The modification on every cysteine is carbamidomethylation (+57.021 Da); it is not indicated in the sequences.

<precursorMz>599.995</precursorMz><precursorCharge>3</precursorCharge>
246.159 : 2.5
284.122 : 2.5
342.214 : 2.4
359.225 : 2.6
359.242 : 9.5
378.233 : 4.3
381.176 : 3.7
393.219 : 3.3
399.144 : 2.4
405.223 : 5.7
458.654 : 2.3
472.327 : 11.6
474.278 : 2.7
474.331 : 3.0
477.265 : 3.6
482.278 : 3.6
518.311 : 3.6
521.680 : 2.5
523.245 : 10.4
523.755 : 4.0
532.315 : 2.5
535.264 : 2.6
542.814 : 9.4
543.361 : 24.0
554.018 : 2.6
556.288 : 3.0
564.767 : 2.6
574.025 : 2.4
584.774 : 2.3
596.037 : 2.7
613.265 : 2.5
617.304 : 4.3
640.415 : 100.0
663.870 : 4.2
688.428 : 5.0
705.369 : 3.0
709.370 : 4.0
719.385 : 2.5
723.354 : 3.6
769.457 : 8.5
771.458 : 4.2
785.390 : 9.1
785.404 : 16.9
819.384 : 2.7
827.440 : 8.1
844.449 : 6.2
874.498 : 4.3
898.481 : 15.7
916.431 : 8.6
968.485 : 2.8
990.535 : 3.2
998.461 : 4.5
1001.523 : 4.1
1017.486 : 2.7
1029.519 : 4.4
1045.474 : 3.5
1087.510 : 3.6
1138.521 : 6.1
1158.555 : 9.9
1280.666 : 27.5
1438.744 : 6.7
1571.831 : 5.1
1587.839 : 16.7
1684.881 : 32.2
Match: LPLGHPPDAMEPAILAR (very high)
PTMs: none
Calculated mass: 1796.9607 Da
Intensity explained: 66%
Organism: Caulobacter vibrioides
Precursor neutral mass: 1796.963 Da
Stretches of unproven order: L3-G4, P6-D8, A16-R17
Fragment matches: y2 (246.159) | internal-PDA (284.122) | y3-NH3 (342.214) | y3 (359.242) | internal-PPDA (381.176) | b8-H2O^2+ (405.223) | y4 (472.327) | y9-H2O^2+ (477.265) | b5 (518.311) | y10-NH3^2+ (535.264) | y5 (543.361) | y6 (640.415) | y13^2+ (709.370) | y7 (769.457) | y15-H2O^2+ (785.404) | b8 (827.440) | b9 (898.481) | a10 (1001.523) | b10 (1029.519) | b11 (1158.555) | y12 (1280.666) | y15 (1587.839) | y16 (1684.881)

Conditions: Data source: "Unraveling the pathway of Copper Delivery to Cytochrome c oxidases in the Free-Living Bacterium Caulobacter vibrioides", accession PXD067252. Species sampled: Caulobacter vibrioides NA1000. Sample details: strain: NA1000; material: whole cells. Protein cleavage by trypsin. The mass spectrometer used for acquisition was timsTOF Pro.